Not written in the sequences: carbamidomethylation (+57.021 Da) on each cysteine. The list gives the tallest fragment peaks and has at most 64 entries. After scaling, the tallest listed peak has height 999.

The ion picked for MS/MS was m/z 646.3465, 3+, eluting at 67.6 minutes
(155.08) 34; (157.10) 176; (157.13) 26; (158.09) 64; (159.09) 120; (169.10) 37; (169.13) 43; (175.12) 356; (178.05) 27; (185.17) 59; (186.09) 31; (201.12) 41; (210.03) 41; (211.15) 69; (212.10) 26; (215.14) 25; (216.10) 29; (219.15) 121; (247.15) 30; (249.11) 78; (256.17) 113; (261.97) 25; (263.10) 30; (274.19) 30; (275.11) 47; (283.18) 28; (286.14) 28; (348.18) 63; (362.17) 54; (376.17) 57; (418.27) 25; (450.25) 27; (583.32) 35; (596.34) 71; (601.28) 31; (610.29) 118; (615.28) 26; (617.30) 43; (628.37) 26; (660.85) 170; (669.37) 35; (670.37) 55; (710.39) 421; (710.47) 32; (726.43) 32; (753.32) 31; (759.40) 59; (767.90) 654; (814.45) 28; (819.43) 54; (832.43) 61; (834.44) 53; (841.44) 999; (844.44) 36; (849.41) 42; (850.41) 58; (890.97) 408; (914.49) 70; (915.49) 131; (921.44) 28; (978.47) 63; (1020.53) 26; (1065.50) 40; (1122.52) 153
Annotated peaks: 175.12 [y1 +R], 450.25 [y3 +QF], 596.34 [y9^2+], 660.85 [y10^2+ +E], 710.39 [y11^2+ +V], 767.90 [y12^2+ +D], 841.44 [y13^2+ +F], 890.97 [y14^2+ +V], 157.10 [b2 +GV], 256.17 [b3 +V], 158.09 [y1-17], 759.40 [y12-17^2+], 832.43 [y13-18^2+], 219.15 [internal VF-28], 247.15 [internal VF], 263.10 [internal FD], 362.17 [internal VFD]
Ranking:
  GVVFDVEQKVRTEQFR (0.99)
PTMs: none | Calculated mass: 1936.0167 Da | Error: +0.5 ppm | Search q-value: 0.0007 | Organism: Chlamydomonas reinhardtii | Stretches of unproven order: G1-V2, Q8-E13, Q14-F15

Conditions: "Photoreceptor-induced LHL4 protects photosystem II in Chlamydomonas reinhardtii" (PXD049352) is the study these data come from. Biological source: Chlamydomonas reinhardtii. Mildly lysed cells crosslinked with DMTMM, thylakoids purified and separated by BN-PAGE; LHL4 bands excised, re-crosslinked, in-gel digested; 180 min LC gradient, Orbitrap Exploris 480, stepped HCD, charge 3-8. Digestion was done with trypsin. Instrument | Orbitrap Exploris 480.